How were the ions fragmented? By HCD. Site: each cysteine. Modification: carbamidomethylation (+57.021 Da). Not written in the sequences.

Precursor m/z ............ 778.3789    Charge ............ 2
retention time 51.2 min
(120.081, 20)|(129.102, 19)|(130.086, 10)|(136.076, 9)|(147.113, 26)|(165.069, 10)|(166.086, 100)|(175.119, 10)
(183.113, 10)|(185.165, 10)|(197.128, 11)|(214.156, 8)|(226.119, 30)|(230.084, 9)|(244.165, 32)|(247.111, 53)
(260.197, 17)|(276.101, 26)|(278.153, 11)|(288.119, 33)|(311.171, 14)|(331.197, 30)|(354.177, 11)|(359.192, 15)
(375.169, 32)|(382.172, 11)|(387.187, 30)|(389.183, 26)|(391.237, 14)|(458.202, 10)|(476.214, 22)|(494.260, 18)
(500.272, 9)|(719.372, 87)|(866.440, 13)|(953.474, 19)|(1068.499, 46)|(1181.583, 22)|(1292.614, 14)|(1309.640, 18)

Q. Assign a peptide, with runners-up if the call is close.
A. VM[Oxidation]QIDSFPQYSPK
Assignment confidence: 0.99

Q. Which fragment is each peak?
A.
147.113 y1
244.165 y2
331.197 y3
494.260 y4
719.372 y6
866.440 y7
953.474 y8
1068.499 y9
1181.583 y10
1309.640 y11
247.111 b2
375.169 b3
129.102 y1-H2O
130.086 y1-NH3
1292.614 y11-NH3
183.113 b2-CH4SO
311.171 b3-CH4SO
226.119 internal PQ
276.101 internal M[Oxidation]Q
389.183 internal M[Oxidation]QI
476.214 internal PQYS
120.081 imm(F)
136.076 imm(Y)

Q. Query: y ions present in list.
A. y1, y2, y3, y4, y6, y7, y8, y9, y10 and y11.

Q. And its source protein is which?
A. DNA-dependent protein kinase catalytic subunit (PRKDC, P78527), residues 440 to 452.